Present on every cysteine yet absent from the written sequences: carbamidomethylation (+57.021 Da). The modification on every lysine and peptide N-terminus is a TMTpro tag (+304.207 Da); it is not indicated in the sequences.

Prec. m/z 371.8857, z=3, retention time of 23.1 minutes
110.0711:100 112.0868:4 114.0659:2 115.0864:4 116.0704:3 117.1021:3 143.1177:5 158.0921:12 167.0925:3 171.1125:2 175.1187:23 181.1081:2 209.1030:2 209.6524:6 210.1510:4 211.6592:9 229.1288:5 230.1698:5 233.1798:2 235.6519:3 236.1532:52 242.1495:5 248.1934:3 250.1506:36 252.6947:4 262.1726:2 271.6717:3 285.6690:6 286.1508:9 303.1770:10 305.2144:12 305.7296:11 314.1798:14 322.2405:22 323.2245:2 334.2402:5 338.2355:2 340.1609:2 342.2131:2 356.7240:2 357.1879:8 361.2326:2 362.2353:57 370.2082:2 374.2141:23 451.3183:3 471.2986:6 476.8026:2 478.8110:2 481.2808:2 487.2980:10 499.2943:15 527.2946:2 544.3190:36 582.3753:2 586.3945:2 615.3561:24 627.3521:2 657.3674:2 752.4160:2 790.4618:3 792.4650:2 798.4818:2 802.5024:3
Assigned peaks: [(110.0711, "imm H"), (362.2353, "b1"), (544.3190, "y6"), (250.1506, "b2^2+"), (615.3561, "y7"), (374.2141, "y4"), (175.1187, "y1"), (499.2943, "b2"), (314.1798, "b4^2+"), (305.2144, "cleaved tag"), (158.0921, "y1-NH3"), (303.1770, "y3"), (487.2980, "y5"), (286.1508, "y3-NH3"), (357.1879, "y4-NH3"), (285.6690, "b3^2+"), (471.2986, "a2"), (242.1495, "internal AGL"), (334.2402, "a1"), (229.1288, "y2-NH3"), (143.1177, "internal GL-CO"), (112.0868, "imm R-NH3"), (627.3521, "b4"), (171.1125, "internal GL"), (527.2946, "y6-NH3"), (481.2808, "b2-H2O"), (181.1081, "internal HA-CO"), (209.1030, "internal HA"), (752.4160, "y8")]
Rank 1: GHAGLAGAR
How sure: 99%
Theoretical neutral mass: 1112.6375 Da
Precursor mass error: -2.0 ppm
Explained intensity: 72%
Cleavages seen: 7 of 8
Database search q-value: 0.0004
Organism: Homo sapiens
Measured neutral mass: 1112.635 Da
Stretches of unproven order: G7-A8

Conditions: The biological material was derived from Homo sapiens. The proteins underwent trypsin digestion. Instrument: Orbitrap Exploris 480 (fragmentation by HCD).